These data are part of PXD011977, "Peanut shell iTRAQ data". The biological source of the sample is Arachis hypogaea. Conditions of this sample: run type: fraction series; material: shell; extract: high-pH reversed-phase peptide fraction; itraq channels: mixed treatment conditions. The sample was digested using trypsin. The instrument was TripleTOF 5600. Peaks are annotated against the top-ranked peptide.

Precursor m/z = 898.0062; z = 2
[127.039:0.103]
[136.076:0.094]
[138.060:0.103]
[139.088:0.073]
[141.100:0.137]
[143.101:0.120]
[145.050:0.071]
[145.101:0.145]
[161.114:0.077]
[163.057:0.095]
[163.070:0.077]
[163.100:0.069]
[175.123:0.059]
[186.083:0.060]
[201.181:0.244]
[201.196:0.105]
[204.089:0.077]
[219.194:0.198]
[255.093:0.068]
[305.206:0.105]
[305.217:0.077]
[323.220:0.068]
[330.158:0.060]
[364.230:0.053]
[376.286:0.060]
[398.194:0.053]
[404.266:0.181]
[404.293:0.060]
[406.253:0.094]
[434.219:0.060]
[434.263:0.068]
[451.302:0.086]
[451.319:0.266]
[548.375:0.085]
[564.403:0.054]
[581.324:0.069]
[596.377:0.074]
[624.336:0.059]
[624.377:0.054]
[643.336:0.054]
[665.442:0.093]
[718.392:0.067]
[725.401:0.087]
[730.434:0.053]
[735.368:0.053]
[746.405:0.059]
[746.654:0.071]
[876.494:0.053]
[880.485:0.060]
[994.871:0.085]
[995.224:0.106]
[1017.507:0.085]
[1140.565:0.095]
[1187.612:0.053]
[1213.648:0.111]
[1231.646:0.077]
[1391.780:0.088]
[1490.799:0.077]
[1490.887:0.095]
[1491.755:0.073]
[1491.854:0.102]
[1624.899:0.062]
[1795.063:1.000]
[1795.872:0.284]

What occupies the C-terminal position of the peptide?
K = lysine.

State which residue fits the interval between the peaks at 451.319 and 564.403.
Observed 113.084, residue mass 113.084, matched to leucine or isoleucine (L/I).

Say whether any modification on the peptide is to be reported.
Yes, specifically an iTRAQ 8-plex tag on the N-terminus and an iTRAQ 8-plex tag on K10.

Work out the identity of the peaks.
451.319 is y1+, 564.403 is y2+, 665.442 is y3+, 1391.780 is y9+, 624.377 is b3+, 725.401 is b4+, 1017.507 is b6+, 1231.646 is b8+, 1213.648 is b8-H2O+, 376.286 is a1+, 596.377 is a3+, 136.076 is immonium Y

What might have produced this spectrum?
{"(itraq8)-VGYTYELTLK(itraq8)": 0.90}

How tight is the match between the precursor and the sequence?
The calculated m/z equals 898.0267; accordingly, the error equals -22.8 ppm.